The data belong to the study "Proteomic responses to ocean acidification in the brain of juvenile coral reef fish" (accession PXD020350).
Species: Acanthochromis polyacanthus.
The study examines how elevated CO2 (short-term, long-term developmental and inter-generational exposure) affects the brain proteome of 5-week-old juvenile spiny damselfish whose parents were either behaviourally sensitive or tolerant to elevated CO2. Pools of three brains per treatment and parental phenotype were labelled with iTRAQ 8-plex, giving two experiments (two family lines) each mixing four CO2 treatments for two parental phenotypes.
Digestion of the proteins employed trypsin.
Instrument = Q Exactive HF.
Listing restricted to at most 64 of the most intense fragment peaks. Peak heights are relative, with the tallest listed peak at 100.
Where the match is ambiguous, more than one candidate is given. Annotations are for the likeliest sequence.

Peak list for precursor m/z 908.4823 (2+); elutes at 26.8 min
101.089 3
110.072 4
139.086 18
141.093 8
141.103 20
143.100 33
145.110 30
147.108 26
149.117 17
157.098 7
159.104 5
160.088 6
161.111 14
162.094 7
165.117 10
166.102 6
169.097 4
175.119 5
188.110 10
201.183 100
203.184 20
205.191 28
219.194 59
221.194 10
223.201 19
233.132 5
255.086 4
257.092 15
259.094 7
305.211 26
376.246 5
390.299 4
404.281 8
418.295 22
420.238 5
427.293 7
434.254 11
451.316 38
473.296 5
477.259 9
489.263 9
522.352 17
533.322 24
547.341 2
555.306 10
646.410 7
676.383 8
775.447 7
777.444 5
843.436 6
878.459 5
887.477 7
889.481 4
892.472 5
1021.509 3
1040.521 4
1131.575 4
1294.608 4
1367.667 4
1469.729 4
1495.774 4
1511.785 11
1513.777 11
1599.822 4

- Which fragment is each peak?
  - tag ion, 305.211
- a1, 390.299
- b1, 418.295
- y1, 451.316
- y2, 522.352
- b2, 533.322
- b3, 646.410
- b4, 777.444
- b5, 892.472
- b6, 1021.509
- b9, 1294.608

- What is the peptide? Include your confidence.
  [+304.2054]-LDLMDEGTDAK[+304.2054]
Est. probability: 0.99

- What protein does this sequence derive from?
  Dynamin-2 (A0A3Q1H055), residues 207 to 217; it is shared, with other genes numbering 7.